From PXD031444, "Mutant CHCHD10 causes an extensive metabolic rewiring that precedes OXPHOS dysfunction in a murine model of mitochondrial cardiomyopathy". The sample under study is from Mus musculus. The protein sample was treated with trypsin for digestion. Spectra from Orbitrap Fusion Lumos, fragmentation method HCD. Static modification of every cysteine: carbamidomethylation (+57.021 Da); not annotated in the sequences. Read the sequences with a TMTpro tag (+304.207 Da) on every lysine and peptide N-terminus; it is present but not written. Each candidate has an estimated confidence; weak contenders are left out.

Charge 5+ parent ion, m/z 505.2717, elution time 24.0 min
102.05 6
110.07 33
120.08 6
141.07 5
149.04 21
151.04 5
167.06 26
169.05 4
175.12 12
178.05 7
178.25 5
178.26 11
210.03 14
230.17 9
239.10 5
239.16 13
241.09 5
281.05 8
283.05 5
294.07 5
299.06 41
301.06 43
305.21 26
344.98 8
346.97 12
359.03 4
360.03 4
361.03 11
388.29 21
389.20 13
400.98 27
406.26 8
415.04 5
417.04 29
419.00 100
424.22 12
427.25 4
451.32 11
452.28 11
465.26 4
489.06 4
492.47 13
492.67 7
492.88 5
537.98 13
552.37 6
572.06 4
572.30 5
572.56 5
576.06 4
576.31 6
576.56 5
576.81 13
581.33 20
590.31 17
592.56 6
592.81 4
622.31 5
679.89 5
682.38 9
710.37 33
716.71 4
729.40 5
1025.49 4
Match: FEEHKNEKDM(+15.99)MR
Conf.: 0.50
Runners-up: FEEHKNEKDMM(+15.99)R, 0.45
The peaks do not settle the modification site.
Organism: Mus musculus
Observed mass: 2521.322 Da
What each peak is, taking the likeliest candidate:
102.05: E immonium
110.07: H immonium
120.08: F immonium
175.12: y1
305.21: tag ion
389.20: y3-CH4SO
424.22: b4++
427.25: b5+++
452.28: b1
465.26: b6+++
492.47: precursor-CH4SO^5
492.67: precursor-CH4SO^5 13C
492.88: precursor-CH4SO^5 13C2
581.33: b2
590.31: y7-CH4SO++
622.31: y7++
682.38: a3
710.37: b3